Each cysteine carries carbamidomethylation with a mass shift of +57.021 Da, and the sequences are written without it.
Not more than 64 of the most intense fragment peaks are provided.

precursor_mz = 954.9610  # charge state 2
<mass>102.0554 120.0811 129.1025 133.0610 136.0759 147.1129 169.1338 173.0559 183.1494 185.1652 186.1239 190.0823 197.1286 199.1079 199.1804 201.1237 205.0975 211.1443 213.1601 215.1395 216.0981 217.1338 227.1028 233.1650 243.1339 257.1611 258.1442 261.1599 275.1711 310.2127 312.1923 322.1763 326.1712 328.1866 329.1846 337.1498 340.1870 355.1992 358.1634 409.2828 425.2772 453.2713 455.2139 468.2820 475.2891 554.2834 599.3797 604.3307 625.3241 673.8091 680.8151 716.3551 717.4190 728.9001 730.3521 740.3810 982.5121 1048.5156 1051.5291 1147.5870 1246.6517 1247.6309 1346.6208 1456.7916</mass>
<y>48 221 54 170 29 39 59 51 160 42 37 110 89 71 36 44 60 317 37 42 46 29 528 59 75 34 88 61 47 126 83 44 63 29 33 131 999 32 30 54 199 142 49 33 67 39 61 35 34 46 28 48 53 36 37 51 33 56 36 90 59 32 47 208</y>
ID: VPELDASKDFDEIIFGN [0.99]
Elemental formula: C86H129N19O30
Error: -4.1 ppm
Matched intensity: 20%
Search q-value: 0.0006
Protein: Acetyl-CoA acetyltransferase (ERG10, P41338)
Location: 42-58
Organism: Saccharomyces cerevisiae
Termini: one end was not made by the enzyme
Annotation:
133.0610 y1+ +N
190.0823 y2+ +G
337.1498 y3+ +F
197.1286 b2+ +VP
326.1712 b3+ +E
554.2834 b5+ +LD
625.3241 b6+ +A
1346.6208 b12+
673.8091 b12++
730.3521 b13++ +I
173.0559 y2-NH3+
169.1338 a2+
102.0554 Imm-E
120.0811 Imm-F

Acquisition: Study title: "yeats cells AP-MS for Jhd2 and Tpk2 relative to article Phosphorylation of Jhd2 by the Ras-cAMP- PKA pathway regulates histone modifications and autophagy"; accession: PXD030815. Organism: Saccharomyces cerevisiae. Conditions of this sample: material: affinity-purified protein complexes from cell lysate; medium: YPD rich medium; time: grown to OD600 1.0; extract: anti-FLAG or IgG bead affinity purification, on-bead trypsin digest. The peptides come from proteins digested with trypsin. Which instrument and fragmentation? Q Exactive HF and HCD.